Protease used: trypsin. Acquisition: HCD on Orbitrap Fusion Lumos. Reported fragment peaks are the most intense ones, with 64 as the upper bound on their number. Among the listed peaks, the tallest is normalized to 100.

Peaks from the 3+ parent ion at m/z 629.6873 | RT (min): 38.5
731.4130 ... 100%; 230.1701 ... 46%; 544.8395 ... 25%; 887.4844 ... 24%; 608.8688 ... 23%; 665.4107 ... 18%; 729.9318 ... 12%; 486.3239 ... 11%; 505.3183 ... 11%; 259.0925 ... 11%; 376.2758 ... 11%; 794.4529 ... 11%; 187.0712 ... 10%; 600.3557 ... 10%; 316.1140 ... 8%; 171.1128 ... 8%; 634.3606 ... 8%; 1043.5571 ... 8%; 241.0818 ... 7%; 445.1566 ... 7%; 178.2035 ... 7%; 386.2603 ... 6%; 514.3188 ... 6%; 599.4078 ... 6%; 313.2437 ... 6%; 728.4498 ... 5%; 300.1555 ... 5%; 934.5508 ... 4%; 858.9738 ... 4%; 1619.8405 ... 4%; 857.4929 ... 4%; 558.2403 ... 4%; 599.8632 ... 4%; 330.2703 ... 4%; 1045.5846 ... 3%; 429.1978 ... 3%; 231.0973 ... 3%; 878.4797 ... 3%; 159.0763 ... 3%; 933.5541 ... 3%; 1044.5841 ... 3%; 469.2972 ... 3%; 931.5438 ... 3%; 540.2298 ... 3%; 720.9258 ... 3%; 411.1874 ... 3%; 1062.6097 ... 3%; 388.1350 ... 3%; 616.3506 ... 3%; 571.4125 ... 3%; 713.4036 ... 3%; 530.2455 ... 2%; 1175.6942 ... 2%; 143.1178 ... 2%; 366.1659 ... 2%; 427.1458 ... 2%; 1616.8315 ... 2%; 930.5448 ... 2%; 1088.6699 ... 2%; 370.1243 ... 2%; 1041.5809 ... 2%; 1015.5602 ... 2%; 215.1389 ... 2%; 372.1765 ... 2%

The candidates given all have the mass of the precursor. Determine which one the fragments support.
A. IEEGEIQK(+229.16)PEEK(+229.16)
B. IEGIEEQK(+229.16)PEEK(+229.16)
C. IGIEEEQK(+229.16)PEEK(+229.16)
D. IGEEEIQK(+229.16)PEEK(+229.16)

Choice D, IGEEEIQK(+229.16)PEEK(+229.16). The number of matched b and y ions is 13 for A, 10 for B, 10 for C and 16 for D.

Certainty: confident, 99%
Interpreted peaks: 143.1178 a2+, 159.0763 internal GE-CO, 171.1128 b2+, 187.0712 internal GE, 230.1701 intact tag, 231.0973 internal EE-CO, 241.0818 internal EE-H2O, 259.0925 internal EE, 300.1555 b3+, 316.1140 internal GEE, 370.1243 internal EEE-H2O, 372.1765 internal EEI, 376.2758 y1+, 388.1350 internal EEE, 411.1874 b4-H2O+, 429.1978 b4+, 445.1566 internal GEEE, 486.3239 internal QK(+229.16), 505.3183 y2+, 530.2455 a5+, 540.2298 b5-H2O+, 544.8395 y5++, 558.2403 b5+, 599.4078 internal IQK(+229.16), 599.8632 y6-H2O++, 600.3557 y6-NH3++, 608.8688 y6++, 616.3506 y3-H2O+, 634.3606 y3+, 665.4107 y7++, 713.4036 y4-H2O+, 720.9258 y8-H2O++, 728.4498 internal EIQK(+229.16), 729.9318 y8++, 731.4130 y4+, 794.4529 y9++, 858.9738 y10++, 878.4797 y11-H2O++, 887.4844 y11++, 1088.6699 y5+